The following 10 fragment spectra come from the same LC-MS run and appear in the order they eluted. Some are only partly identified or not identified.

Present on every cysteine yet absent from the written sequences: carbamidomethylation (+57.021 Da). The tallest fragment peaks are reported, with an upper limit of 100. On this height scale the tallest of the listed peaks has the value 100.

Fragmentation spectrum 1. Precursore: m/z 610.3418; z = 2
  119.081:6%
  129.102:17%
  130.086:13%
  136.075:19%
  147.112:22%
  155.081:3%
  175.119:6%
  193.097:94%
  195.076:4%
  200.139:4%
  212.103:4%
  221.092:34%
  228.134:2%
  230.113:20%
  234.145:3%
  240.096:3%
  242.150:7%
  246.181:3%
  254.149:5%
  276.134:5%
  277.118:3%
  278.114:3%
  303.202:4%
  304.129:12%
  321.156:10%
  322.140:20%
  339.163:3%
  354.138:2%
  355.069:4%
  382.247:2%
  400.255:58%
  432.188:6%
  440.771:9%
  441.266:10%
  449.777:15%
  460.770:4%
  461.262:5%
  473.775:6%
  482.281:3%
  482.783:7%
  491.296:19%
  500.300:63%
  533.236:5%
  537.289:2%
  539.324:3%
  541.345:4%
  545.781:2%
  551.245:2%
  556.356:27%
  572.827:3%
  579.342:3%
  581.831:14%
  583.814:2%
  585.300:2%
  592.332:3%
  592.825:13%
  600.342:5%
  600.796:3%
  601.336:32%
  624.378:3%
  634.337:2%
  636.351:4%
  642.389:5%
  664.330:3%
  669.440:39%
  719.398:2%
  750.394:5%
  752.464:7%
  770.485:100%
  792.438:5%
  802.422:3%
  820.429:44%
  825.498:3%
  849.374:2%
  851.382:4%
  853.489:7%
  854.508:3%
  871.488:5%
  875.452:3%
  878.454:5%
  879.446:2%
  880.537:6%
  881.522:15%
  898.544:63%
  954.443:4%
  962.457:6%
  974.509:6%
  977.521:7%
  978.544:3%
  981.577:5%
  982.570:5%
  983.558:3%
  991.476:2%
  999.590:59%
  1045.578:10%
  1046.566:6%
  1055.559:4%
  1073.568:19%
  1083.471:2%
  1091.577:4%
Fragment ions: y1-H2O = 129.102, y1-NH3 = 130.086, immonium Y = 136.075, y1 = 147.112, internal PG = 155.081, a2 = 193.097, internal TQ-H2O = 212.103, b2 = 221.092, internal TQ = 230.113, y2 = 246.181, internal PGV = 254.149, y3 = 303.202, b3-H2O = 304.129, b3 = 322.140, y4 = 400.255, b4-H2O = 432.188, y8-H2O^2+ = 440.771, y8-NH3^2+ = 441.266, y8^2+ = 449.777, y9-H2O^2+ = 491.296, y9^2+ = 500.300, b5-H2O = 533.236, b10^2+ = 537.289, y5-NH3 = 539.324, b5 = 551.245, y5 = 556.356, y10-H2O^2+ = 572.827, y10^2+ = 581.831, prec-H2O^2+ = 601.336, b6 = 664.330, y6 = 669.440, y7 = 770.485, a7 = 792.438, b7-H2O = 802.422, b7 = 820.429, y8-H2O = 880.537, y8-NH3 = 881.522, y8 = 898.544, b9 = 974.509, y9-H2O = 981.577, y9-NH3 = 982.570, y9 = 999.590, a10 = 1045.578, b10-H2O = 1055.559, b10 = 1073.568
What it could be:
  GYTQTLRPGVK (confidence 99%)
PTMs: none; Bond coverage: 10 of 10; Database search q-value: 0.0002; Residues whose order the peaks leave open: none

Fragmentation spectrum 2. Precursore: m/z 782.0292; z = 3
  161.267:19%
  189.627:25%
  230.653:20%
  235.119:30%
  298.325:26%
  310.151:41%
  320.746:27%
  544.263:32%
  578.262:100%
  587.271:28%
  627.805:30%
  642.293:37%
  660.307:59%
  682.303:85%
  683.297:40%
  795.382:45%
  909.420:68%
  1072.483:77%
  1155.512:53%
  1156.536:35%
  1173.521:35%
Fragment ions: internal HP = 235.119, b3 = 310.151, b5 = 544.263, b11-H2O^2+ = 578.262, b11^2+ = 587.271, b12-H2O^2+ = 627.805, y6 = 682.303, y7 = 795.382, y8 = 909.420, b10 = 1072.483, b11-H2O = 1155.512, b11 = 1173.521
What it could be:
  TAHPHIENDGTVYNIGNCFGK (confidence 90%)
PTMs: only the fixed ones; Bond coverage: 7 of 20; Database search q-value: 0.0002; Residues whose order the peaks leave open: T1-H3, P4-H5, I6-G10, V12-Y13, G16-K21

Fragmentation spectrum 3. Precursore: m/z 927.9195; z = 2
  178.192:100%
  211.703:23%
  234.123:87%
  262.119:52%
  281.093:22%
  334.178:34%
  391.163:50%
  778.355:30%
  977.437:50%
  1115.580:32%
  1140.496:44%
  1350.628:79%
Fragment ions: a2 = 234.123, b2 = 262.119, b3 = 391.163, y6 = 778.355, y8 = 977.437, y9 = 1140.496, y11 = 1350.628
What it could be:
  NFENPIYAQMENEQK (confidence 90%)
PTMs: none; Bond coverage: 6 of 14; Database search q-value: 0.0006; Residues whose order the peaks leave open: N1-F2, P5-I6, A8-Q9, M10-K15

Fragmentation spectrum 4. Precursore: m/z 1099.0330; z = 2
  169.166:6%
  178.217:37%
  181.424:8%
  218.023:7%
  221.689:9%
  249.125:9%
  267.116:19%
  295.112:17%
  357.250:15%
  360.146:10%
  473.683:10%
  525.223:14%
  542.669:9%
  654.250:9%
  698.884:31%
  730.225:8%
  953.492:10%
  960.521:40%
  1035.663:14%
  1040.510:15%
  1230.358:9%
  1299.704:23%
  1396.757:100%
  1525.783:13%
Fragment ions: internal FT = 249.125, a2 = 267.116, b2 = 295.112, y3 = 357.250, b4-H2O = 525.223, b5-H2O = 654.250, y13^2+ = 698.884, y9 = 960.521, y12 = 1299.704, y13 = 1396.757, y14 = 1525.783
What it could be:
  MYFTEEPPELPANSPHPLK (confidence 90%)
PTMs: none; Bond coverage: 6 of 18; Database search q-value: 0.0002; Residues whose order the peaks leave open: M1-Y2, F3-E5, P8-L10, P11-H16, P17-K19

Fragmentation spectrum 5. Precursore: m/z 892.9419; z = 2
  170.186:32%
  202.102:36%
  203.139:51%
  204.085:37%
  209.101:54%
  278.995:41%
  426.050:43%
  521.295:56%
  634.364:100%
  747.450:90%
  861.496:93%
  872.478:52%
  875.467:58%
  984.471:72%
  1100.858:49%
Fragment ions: y2 = 203.139, b2 = 209.101, b6 = 634.364, b7 = 747.450, b8 = 861.496
What it could be:
  HAVVNLINYQDDAELA (confidence 90%)
PTMs: none; Bond coverage: 5 of 15; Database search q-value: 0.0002; Residues whose order the peaks leave open: H1-A2, V3-L6, Y9-E14, L15-A16

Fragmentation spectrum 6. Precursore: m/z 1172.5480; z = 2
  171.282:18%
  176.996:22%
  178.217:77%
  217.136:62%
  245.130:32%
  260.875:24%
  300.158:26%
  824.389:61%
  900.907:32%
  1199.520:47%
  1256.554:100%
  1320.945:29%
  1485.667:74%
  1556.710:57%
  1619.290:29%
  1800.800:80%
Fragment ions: a2 = 217.136, b2 = 245.130, y8 = 824.389, y17^2+ = 900.907, y11 = 1199.520, y12 = 1256.554, y14 = 1485.667, y15 = 1556.710, y17 = 1800.800
What it could be:
  MILGEPFATQGPYDFGSGETAR (confidence 90%)
PTMs: none; Bond coverage: 7 of 21; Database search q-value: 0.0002; Residues whose order the peaks leave open: M1-I2, L3-E5, P6-F7, T9-Q10, P12-D14, F15-R22

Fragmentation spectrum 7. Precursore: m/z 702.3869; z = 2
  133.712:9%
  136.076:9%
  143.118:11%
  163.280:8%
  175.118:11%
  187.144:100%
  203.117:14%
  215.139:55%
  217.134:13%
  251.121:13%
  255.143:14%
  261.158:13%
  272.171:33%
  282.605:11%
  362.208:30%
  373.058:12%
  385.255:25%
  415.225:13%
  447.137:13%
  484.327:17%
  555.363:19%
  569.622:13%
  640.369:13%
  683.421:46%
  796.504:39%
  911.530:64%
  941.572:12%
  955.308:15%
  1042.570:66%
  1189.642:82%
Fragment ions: y1 = 175.118, a2 = 187.144, b2 = 215.139, y2-NH3 = 255.143, internal LF = 261.158, y2 = 272.171, b3 = 362.208, y3 = 385.255, y4 = 484.327, y5 = 555.363, y6 = 683.421, y7 = 796.504, y8 = 911.530, y9 = 1042.570, y10 = 1189.642
What it could be:
  TLFMDLQAVLPR (confidence 99%)
PTMs: none; Bond coverage: 10 of 11; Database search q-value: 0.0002; Residues whose order the peaks leave open: T1-L2

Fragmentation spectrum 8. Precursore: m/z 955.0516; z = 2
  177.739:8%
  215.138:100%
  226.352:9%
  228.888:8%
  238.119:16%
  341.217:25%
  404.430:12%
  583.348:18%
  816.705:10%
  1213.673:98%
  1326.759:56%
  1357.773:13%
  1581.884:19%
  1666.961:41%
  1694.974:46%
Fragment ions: y2 = 215.138, y6 = 583.348, b11 = 1213.673, b12 = 1326.759, b15 = 1581.884, a16 = 1666.961, b16 = 1694.974
What it could be:
  RLLEVVTSISDIPTGIPV (confidence 60%)
  something else (confidence 40%)

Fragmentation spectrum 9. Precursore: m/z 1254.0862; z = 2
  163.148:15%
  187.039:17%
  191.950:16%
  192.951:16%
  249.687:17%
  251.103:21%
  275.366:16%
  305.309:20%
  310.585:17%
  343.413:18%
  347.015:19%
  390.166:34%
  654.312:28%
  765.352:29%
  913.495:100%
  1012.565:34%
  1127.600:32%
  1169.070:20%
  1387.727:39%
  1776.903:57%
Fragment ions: internal SY = 251.103, internal EYP = 390.166, internal PDLDNV = 654.312, y8 = 913.495, y9 = 1012.565, y10 = 1127.600, y15 = 1776.903
What it could be:
  GMSYEYPEYFLDVPDLDNVIK (confidence 90%)
PTMs: none; Bond coverage: 4 of 20; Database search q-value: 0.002; Residues whose order the peaks leave open: G1-Y6, P7-L11, P14-K21

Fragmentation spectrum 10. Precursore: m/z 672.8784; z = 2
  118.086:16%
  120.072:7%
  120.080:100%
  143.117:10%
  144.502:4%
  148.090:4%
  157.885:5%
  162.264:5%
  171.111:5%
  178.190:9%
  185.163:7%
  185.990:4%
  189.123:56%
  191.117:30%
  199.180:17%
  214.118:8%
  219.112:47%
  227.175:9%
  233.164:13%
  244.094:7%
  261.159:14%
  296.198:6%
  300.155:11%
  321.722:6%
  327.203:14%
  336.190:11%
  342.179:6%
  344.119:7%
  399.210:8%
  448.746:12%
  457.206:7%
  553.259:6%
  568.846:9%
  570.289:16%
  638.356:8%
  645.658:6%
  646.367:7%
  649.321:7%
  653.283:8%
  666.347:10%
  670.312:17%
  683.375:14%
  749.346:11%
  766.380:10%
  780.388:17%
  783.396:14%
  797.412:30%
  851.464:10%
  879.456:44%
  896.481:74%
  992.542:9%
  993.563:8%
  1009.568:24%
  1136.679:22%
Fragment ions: y1 = 118.086, immonium F = 120.080, y2-H2O = 171.111, y2 = 189.123, internal FA-CO = 191.117, a2 = 199.180, internal NV = 214.118, internal FA = 219.112, b2 = 227.175, internal IF-CO = 233.164, internal IF = 261.159, internal INV = 327.203, y3 = 336.190, internal NNI = 342.179, internal DNN = 344.119, internal IDNN = 457.206, b5-NH3 = 553.259, b5 = 570.289, b6-NH3 = 666.347, b6 = 683.375, b7-NH3 = 780.388, b7 = 797.412, b8-NH3 = 879.456, b8 = 896.481, b9-NH3 = 992.542, b9 = 1009.568
What it could be:
  LIDNNINVIFAV (confidence 99%)
PTMs: none; Bond coverage: 8 of 11; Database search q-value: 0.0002; Residues whose order the peaks leave open: D3-N5

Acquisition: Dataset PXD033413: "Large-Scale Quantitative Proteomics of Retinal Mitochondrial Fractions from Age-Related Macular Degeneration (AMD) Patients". Species: Homo sapiens. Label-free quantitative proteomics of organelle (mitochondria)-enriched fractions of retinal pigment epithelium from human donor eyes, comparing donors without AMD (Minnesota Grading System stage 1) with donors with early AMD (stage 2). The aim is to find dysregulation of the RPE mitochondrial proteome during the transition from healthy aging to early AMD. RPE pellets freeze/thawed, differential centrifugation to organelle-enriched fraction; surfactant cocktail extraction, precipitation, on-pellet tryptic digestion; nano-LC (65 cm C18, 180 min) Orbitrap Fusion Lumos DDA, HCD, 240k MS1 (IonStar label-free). Sample details: material: retinal pigment epithelium, organelle-enriched fraction; clinical group: early AMD (Minnesota Grading System stage 2). Proteins were proteolysed with trypsin. Mass spectrometer used: Orbitrap Fusion Lumos.